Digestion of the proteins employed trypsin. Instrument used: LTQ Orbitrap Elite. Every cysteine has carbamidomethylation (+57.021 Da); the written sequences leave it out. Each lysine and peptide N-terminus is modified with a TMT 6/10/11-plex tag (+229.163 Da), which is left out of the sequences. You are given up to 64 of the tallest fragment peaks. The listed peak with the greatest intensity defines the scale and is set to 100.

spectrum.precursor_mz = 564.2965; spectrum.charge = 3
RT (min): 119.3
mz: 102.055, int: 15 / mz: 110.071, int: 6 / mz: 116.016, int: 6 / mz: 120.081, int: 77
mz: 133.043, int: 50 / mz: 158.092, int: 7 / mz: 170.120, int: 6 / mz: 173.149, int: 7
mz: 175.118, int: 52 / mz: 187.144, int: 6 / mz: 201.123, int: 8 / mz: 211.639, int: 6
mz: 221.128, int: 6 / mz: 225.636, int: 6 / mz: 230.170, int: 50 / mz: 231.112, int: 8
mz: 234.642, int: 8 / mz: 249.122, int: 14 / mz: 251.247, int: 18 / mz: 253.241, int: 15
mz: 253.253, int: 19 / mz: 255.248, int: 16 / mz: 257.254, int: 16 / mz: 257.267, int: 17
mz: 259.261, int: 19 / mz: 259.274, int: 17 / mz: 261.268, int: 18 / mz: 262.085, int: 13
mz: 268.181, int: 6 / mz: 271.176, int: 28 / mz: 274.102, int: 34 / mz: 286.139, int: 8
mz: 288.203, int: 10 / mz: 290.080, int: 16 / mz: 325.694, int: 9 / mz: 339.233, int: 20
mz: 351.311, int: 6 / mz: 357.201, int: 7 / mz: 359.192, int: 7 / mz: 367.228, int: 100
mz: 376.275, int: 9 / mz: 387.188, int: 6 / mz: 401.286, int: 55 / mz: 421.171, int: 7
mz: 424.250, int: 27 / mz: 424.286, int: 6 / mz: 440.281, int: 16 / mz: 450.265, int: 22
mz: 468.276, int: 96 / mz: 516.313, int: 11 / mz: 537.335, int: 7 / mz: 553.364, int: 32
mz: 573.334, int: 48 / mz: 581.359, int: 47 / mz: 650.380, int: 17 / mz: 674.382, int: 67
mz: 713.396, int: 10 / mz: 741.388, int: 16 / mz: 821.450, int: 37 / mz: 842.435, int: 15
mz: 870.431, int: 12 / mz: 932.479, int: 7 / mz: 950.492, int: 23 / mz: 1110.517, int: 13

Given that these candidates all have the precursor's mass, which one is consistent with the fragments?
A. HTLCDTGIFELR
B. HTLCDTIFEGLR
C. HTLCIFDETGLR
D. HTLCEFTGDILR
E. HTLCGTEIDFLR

D (HTLCEFTGDILR). Matches among the b and y ions: 9 for A, 9 for B, 9 for C, 15 for D and 9 for E.

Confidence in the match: confident, 99%
Peak labels: 102.055 (imm E); 110.071 (imm H); 120.081 (imm F); 133.043 (imm C(cam)); 158.092 (y1-NH3); 175.118 (y1); 221.128 (int(FT-CO)); 225.636 (b2-H2O 2+); 230.170 (intact tag); 231.112 (int(FT-H2O)); 234.642 (b2 2+); 249.122 (int(FT)); 262.085 (int(CE-CO)); 271.176 (y2-NH3); 274.102 (int(TGD)); 286.139 (int(GDI)); 288.203 (y2); 290.080 (int(CE)); 339.233 (a1); 367.228 (b1); 387.188 (int(TGDI)); 401.286 (y3); 421.171 (int(FTGD)); 440.281 (a2); 450.265 (b2-H2O); 468.276 (b2); 516.313 (y4); 553.364 (a3); 573.334 (y5); 581.359 (b3); 674.382 (y6); 713.396 (a4); 741.388 (b4); 821.450 (y7); 842.435 (a5); 870.431 (b5); 932.479 (y8-H2O); 950.492 (y8); 1110.517 (y9)